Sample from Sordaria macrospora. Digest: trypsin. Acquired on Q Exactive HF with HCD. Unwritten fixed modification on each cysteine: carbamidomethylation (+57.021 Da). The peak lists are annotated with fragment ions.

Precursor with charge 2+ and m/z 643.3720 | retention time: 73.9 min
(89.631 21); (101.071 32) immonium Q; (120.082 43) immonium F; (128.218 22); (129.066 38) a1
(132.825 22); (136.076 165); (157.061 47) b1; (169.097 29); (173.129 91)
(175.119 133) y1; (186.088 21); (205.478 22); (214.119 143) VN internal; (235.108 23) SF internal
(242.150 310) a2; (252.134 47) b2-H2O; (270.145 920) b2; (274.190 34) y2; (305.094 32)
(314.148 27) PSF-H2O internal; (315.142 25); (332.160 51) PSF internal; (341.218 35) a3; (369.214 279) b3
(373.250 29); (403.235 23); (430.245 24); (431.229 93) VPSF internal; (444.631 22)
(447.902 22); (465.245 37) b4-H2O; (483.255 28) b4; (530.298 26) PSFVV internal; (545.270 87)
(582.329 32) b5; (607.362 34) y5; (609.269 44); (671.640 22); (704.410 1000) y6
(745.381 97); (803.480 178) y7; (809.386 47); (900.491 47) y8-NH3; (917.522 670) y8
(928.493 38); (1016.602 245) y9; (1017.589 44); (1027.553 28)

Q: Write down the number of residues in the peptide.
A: 11 residues long.

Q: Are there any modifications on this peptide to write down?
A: Yes (formylation on the N-terminus).

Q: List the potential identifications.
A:
  [+27.9949]-QIVNVPSFVVR - 0.90

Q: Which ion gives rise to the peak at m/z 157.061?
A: Ion: b1. m/z: 157.061. Corresponds to the first residue (Q), charge 1+.

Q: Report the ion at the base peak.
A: Assignment for m/z 704.410: y6, i.e. the last 6 residues (PSFVVR), charge 1+.